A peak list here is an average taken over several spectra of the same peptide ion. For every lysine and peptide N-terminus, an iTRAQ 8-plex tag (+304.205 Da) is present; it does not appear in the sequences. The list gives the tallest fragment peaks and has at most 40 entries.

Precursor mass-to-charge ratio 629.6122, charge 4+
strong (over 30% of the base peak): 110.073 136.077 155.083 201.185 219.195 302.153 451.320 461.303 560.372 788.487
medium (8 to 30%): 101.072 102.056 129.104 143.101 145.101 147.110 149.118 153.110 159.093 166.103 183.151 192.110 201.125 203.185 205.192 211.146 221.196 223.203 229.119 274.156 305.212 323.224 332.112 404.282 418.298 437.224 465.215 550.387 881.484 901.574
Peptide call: VGVLDIPGFYVGLTDDVK (prob. 0.90)
Modified residues: only the fixed ones; Elemental formula: C103[13C]14H187N25[15N]2O33; Taxon: Escherichia coli
Peak labels:
136.077  Y immonium
302.153  int. PGF
305.212  whole tag
332.112  int. TDD
404.282  b1
451.320  y1
461.303  b2
465.215  int. PGFY
550.387  y2
560.372  b3
788.487  b5
881.484  y5
901.574  b6

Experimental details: Source species: Escherichia coli. How were the ions fragmented? By HCD.